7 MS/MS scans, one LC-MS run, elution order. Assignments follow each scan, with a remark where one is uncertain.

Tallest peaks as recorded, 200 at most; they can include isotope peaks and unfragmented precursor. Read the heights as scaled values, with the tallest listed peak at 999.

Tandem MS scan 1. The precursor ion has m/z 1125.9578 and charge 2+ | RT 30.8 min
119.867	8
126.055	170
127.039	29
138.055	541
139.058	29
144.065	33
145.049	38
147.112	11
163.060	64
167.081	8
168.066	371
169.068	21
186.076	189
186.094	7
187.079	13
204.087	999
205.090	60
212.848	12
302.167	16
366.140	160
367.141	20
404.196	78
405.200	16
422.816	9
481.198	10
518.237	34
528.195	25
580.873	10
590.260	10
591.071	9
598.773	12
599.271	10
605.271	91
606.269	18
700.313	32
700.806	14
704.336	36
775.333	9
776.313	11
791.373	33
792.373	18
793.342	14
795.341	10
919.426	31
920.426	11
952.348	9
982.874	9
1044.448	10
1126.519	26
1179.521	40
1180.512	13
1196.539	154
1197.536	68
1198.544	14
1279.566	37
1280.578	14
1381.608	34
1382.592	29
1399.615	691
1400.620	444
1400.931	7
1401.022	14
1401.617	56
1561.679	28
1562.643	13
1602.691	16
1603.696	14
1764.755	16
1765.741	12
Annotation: 204.087 ox HexNAc, 1399.615 Y1, 138.055 ox HexNAc fragment, 1400.620 Y1 13C, 168.066 ox HexNAc-2H2O, 186.076 ox HexNAc-H2O, 366.140 ox HexHexNAc, 1196.539 Y0, 605.271 y5, 404.196 y3, 1197.536 Y0 13C, 205.090 ox HexNAc 13C, 1401.617 Y1 13C2, 704.336 y6, 518.237 y4, 791.373 y7, 144.065 ox HexNAc fragment, 700.313 Y1++, 919.426 y8, 139.058 ox HexNAc fragment 13C, 528.195 ox Hex2HexNAc, 169.068 ox HexNAc-2H2O 13C, 367.141 ox HexHexNAc 13C, 606.269 y5 13C, 792.373 y7 13C, 1602.691 Y2, 1764.755 Y3, 405.200 y3 13C, 793.342 b7, 1603.696 Y2 13C, 1198.544 Y0 13C2, 187.079 ox HexNAc-H2O 13C, 598.773 Y0++, 147.112 y1, 776.313 b7-NH3, 920.426 y8 13C, 599.271 Y0++ 13C
Best candidate: YN(+1054.37)QSVSNPC(+57.02)K 0.90
Chemical formula: C89H143N17O48S | Calculated monoisotopic mass: 2249.8992 Da | Cleavages seen: 7 of 9 | Order not fixed by the main ion series: Y1-N2, P8-C9

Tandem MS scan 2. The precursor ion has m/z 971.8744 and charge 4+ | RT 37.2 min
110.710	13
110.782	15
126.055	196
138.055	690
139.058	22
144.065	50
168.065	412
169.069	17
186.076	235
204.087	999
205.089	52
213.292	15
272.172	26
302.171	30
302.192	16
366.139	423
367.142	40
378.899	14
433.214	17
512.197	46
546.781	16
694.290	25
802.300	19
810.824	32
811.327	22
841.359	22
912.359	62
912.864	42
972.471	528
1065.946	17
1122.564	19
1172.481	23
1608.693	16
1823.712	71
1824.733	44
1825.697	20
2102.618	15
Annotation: 204.087 ox HexNAc, 138.055 ox HexNAc fragment, 366.139 ox HexHexNAc, 168.065 ox HexNAc-2H2O, 186.076 ox HexNAc-H2O, 1823.712 Y1, 912.359 Y1++, 205.089 ox HexNAc 13C, 144.065 ox HexNAc fragment, 512.197 ox HexHexNAcFuc, 912.864 Y1++ 13C, 367.142 ox HexHexNAc 13C, 810.824 Y0++, 694.290 y6, 1172.481 y10, 139.058 ox HexNAc fragment 13C, 811.327 Y0++ 13C, 841.359 y7, 169.069 ox HexNAc-2H2O 13C, 433.214 y4
Best candidate: SC(+57.02)NSTTEFTC(+57.02)SNGR carrying about 2264 Da of N-glycan of unsettled composition 0.90

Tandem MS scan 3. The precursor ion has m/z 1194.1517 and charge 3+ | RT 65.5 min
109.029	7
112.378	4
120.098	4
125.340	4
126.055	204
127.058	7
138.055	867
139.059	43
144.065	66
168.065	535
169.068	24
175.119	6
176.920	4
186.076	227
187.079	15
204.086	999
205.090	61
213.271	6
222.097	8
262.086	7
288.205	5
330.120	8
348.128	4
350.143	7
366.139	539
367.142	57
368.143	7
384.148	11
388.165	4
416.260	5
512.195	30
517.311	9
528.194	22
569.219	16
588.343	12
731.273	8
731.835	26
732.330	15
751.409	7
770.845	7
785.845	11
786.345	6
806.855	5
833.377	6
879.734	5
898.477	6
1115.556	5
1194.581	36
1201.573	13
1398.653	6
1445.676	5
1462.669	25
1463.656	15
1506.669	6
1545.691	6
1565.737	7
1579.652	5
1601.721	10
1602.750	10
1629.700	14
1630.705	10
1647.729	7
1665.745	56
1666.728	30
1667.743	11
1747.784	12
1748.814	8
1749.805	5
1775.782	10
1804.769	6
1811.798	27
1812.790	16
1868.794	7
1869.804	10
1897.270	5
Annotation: no ion series assigned
Best candidate: no reliable match

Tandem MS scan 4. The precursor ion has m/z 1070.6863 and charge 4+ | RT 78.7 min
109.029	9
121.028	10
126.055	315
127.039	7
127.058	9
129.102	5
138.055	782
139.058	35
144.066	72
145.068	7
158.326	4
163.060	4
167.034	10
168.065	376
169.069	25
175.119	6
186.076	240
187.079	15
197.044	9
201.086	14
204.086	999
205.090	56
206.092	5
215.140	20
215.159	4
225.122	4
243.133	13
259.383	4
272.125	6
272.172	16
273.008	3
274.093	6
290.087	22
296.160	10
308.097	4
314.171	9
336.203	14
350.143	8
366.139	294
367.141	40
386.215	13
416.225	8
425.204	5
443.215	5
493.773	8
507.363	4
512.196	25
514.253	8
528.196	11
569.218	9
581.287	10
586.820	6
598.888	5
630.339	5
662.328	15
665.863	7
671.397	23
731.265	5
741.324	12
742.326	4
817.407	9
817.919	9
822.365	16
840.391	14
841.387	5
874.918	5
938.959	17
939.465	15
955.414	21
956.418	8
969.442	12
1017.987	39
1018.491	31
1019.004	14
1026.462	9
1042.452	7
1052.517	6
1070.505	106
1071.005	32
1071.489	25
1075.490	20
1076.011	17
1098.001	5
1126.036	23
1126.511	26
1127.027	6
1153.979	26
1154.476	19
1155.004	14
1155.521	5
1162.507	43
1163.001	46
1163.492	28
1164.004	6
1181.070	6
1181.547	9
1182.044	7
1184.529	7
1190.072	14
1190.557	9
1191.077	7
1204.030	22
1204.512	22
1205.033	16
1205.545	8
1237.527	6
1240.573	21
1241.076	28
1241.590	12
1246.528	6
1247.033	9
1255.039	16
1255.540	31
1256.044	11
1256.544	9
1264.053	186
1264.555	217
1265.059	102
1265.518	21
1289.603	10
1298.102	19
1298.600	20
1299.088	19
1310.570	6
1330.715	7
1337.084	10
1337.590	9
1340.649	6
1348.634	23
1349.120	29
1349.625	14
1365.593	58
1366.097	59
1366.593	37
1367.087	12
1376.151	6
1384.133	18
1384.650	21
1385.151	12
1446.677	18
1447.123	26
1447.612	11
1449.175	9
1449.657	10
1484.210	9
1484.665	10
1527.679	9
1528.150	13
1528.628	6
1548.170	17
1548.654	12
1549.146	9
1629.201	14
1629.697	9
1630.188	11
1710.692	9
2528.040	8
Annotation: 204.086 ox HexNAc, 138.055 ox HexNAc fragment, 168.065 ox HexNAc-2H2O, 366.139 ox HexHexNAc, 186.076 ox HexNAc-H2O, 1264.555 Y1++ 13C, 1264.053 Y1++, 1265.059 Y1++ 13C2, 144.066 ox HexNAc fragment, 1366.097 Y2++ 13C, 1365.593 Y2++, 205.090 ox HexNAc 13C, 1163.001 Y0++ 13C, 1162.507 Y0++, 367.141 ox HexHexNAc 13C, 1366.593 Y2++ 13C2, 139.058 ox HexNAc fragment 13C, 512.196 ox HexHexNAcFuc, 169.069 ox HexNAc-2H2O 13C, 955.414 b8, 272.172 y2, 822.365 y6, 187.079 ox HexNAc-H2O 13C, 662.328 y5, 840.391 b7, 386.215 y3, 969.442 y7, 1367.087 Y2++ 13C3, 741.324 b6, 528.196 ox Hex2HexNAc, 581.287 b5, 1484.665 b13-H2O, 956.418 b8 13C, 145.068 ox HexNAc fragment 13C, 206.092 ox HexNAc 13C2, 742.326 b6 13C
Best candidate: MLAQHC(+57.02)VDANNTFC(+57.02)FENPR plus an N-glycan near 1956 Da; its composition is open 0.90

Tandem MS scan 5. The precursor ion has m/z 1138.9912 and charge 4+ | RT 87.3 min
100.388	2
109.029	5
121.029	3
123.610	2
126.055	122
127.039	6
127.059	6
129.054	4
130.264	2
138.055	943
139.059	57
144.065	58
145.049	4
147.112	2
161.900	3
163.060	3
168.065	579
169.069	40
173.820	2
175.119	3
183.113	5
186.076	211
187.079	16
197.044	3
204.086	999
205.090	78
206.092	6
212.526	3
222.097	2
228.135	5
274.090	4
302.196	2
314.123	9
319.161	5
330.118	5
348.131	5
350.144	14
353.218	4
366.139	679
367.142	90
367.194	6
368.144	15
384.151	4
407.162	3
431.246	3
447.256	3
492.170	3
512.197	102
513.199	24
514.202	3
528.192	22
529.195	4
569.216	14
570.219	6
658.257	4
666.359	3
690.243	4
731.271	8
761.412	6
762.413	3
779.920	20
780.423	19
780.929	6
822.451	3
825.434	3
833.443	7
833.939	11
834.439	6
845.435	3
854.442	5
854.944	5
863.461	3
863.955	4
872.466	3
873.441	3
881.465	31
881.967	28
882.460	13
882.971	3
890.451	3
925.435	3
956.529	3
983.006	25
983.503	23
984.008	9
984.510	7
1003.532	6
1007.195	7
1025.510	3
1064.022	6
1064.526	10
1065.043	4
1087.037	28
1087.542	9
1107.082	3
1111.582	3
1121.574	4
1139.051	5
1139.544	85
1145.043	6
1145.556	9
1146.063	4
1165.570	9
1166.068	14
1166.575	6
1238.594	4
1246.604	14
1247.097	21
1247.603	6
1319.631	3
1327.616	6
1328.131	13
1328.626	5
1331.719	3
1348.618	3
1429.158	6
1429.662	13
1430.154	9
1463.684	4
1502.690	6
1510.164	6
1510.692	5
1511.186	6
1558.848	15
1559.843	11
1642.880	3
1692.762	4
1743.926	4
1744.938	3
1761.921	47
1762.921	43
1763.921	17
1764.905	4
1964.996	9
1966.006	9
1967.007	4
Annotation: no ion series assigned
Best candidate: unidentified

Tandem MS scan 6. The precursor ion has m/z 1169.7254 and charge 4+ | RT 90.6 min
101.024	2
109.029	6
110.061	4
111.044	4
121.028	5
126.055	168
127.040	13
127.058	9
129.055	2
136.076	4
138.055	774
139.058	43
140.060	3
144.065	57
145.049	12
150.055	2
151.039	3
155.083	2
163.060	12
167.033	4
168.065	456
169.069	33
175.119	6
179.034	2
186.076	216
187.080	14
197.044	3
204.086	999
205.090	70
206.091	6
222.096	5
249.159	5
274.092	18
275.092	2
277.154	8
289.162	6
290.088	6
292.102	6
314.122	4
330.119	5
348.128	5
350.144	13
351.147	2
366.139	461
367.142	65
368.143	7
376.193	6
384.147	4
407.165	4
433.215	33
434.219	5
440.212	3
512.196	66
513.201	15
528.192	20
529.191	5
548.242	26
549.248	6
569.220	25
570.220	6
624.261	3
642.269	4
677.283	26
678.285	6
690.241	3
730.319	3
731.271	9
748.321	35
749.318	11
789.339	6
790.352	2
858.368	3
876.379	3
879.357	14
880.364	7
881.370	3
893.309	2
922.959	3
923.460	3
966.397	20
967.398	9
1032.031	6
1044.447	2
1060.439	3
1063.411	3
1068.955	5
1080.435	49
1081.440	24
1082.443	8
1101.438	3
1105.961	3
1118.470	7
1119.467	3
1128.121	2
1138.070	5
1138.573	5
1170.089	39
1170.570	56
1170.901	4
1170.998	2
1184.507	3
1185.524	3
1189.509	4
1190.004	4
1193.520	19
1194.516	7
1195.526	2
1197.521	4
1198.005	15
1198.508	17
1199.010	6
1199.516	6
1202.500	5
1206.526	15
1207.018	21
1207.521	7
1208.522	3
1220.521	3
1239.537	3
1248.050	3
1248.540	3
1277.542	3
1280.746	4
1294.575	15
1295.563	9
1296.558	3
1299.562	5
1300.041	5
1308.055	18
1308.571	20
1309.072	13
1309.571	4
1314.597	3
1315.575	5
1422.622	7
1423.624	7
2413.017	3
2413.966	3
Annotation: 204.086 ox HexNAc, 138.055 ox HexNAc fragment, 366.139 ox HexHexNAc, 168.065 ox HexNAc-2H2O, 186.076 ox HexNAc-H2O, 205.090 ox HexNAc 13C, 512.196 ox HexHexNAcFuc, 367.142 ox HexHexNAc 13C, 144.065 ox HexNAc fragment, 1080.435 y10, 139.058 ox HexNAc fragment 13C, 748.321 y7, 169.069 ox HexNAc-2H2O 13C, 433.215 y4, 677.283 y6, 548.242 y5, 1081.440 y10 13C, 1207.018 Y0++ 13C, 966.397 y9, 528.192 ox Hex2HexNAc, 1193.520 y11, 1308.055 Y1++, 1294.575 y12, 1206.526 Y0++, 513.201 internal YSDF, 879.357 y8, 187.080 ox HexNAc-H2O 13C, 749.318 y7 13C, 967.398 y9 13C, 1082.443 y10 13C2, 1207.521 Y0++ 13C2, 1194.516 y11 13C, 368.143 ox HexHexNAc 13C2, 880.364 y8 13C, 206.091 ox HexNAc 13C2, 549.248 y5 13C, 678.285 y6 13C, 529.191 internal YYSD, 434.219 y4 13C, 140.060 ox HexNAc fragment 13C2, 881.370 y8 13C2, 1195.526 y11 13C2
Best candidate: IYYSDFSNQTINSMAEDGSNR with an N-glycan of about 2264 Da, composition not settled 0.90

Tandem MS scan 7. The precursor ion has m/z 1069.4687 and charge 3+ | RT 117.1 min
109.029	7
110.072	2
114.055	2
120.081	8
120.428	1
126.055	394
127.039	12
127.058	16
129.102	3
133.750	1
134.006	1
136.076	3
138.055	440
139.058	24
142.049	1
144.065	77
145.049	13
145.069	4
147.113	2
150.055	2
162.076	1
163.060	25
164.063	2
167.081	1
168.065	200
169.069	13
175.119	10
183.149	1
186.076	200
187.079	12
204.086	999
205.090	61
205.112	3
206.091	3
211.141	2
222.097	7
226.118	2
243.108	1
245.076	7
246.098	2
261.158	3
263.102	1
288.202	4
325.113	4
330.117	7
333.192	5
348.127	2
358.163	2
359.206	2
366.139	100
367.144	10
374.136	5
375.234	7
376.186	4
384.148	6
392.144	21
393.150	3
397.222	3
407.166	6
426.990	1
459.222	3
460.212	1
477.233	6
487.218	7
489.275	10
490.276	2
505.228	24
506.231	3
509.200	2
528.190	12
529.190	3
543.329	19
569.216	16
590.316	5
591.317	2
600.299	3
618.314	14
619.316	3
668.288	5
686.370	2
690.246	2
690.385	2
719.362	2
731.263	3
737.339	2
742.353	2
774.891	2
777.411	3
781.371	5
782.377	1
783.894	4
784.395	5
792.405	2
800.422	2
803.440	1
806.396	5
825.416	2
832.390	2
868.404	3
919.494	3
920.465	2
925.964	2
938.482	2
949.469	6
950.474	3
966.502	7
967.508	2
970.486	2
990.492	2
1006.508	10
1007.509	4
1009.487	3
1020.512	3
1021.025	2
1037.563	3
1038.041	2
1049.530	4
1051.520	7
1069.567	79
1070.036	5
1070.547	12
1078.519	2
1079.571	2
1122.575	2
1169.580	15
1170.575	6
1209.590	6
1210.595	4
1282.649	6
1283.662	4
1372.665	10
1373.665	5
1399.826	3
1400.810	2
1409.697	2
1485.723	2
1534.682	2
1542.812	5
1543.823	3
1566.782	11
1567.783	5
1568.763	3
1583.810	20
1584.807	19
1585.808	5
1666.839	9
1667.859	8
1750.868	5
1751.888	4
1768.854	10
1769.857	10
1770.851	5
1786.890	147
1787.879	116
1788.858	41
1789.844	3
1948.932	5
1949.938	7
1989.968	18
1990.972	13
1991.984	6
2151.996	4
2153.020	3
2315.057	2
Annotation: 204.086 ox HexNAc, 138.055 ox HexNAc fragment, 168.065 ox HexNAc-2H2O, 186.076 ox HexNAc-H2O, 1786.890 Y1, 1787.879 Y1 13C, 366.139 ox HexHexNAc, 144.065 ox HexNAc fragment, 205.090 ox HexNAc 13C, 505.228 b4, 139.058 ox HexNAc fragment 13C, 392.144 b3, 1583.810 Y0, 1584.807 Y0 13C, 1989.968 Y2, 618.314 b5, 169.069 ox HexNAc-2H2O 13C, 1990.972 Y2 13C, 187.079 ox HexNAc-H2O 13C, 528.190 ox Hex2HexNAc, 489.275 y4, 367.144 ox HexHexNAc 13C, 477.233 a4, 1991.984 Y2 13C2, 590.316 a5, 1585.808 Y0 13C2, 376.186 internal DFL, 145.069 ox HexNAc fragment 13C, 619.316 b5 13C, 206.091 ox HexNAc 13C2, 506.231 b4 13C, 261.158 internal FL, 393.150 b3 13C, 529.190 ox Hex2HexNAc 13C, 490.276 y4 13C, 591.317 a5 13C, 263.102 internal DF
Best candidate: EDFLIYSLN(+1622.58)NSLR 0.90
Chemical formula: C133H212N22O68 | Calculated monoisotopic mass: 3205.3807 Da | Cleavages seen: 4 of 12 | Order not fixed by the main ion series: E1-F3, Y6-N9, N10-R13

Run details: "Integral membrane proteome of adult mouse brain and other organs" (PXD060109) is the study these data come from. Organism of origin: Mus musculus. Sample details: genotype: wild type; material: kidney; extract: integral membrane fraction (carbonate-extracted); time: adult. The peptides come from proteins digested with trypsin.